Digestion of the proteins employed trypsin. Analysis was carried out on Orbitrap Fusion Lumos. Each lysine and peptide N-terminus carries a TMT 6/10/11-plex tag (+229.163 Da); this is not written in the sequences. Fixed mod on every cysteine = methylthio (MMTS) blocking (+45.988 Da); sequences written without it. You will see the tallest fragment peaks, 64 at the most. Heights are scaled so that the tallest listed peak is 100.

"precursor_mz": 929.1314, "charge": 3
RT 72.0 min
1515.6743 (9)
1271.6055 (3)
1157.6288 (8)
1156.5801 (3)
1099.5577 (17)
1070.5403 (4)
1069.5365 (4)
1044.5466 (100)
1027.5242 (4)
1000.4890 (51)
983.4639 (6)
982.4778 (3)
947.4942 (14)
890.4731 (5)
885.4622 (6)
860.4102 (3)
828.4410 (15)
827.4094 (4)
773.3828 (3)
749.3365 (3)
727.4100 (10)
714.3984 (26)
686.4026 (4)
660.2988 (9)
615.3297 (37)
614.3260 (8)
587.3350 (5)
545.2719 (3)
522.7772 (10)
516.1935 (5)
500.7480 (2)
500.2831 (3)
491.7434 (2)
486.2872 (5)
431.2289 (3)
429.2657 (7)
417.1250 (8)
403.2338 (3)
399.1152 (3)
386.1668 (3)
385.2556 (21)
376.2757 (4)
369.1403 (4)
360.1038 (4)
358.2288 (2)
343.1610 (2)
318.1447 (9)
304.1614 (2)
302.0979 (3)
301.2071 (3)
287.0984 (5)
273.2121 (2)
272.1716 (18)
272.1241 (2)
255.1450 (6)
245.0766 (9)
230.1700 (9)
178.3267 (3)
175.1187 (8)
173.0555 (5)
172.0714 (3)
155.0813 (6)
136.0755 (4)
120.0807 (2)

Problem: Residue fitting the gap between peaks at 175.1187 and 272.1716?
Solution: The step is 97.0529; proline (P) has residue mass 97.0528 and matches it.

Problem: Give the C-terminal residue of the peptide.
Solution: Arginine, i.e. R.

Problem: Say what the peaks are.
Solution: 175.12 -> y1 +R; 272.17 -> y2 +P; 385.26 -> y3 +I; 500.28 -> y4 +D; 614.33 -> y5 +N; 727.41 -> y6 +L; 890.47 -> y7 +Y; 947.49 -> y8 +G; 1044.55 -> y9 +P; 522.78 -> y9^2; 1157.63 -> y10 +L; 301.21 -> b1 +A; 358.23 -> b2 +G; 429.27 -> b3 +A; 486.29 -> b4 +G; 615.33 -> b5 +E; 714.40 -> b6 +V; 828.44 -> b7 +N; 885.46 -> b8 +G; 1000.49 -> b9 +D; 1099.56 -> b10 +V; 1156.58 -> b11 +G; 1271.61 -> b12 +D; 1515.67 -> b14 +ED; 255.15 -> y2-17; 1027.52 -> y9-17; 982.48 -> b9-18; 983.46 -> b9-17; 273.21 -> a1; 587.34 -> a5; 686.40 -> a6; 155.08 -> internal PG; 172.07 -> internal NG; 173.06 -> internal GD; 245.08 -> internal DE; 272.12 -> internal GDV; 287.10 -> internal NGD; 302.10 -> internal GDE; 318.14 -> internal PGY; 343.16 -> internal EVN; 360.10 -> internal DED; 386.17 -> internal VNGD; 417.13 -> internal GDED; 431.23 -> internal LPGY; 545.27 -> internal PGYLN; 660.30 -> internal PGYLND; 136.08 -> immonium Y; 230.17 -> cleaved tag

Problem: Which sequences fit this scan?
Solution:
  AGAGEVNGDVGDEDLLPGYLNDIPR (very strong)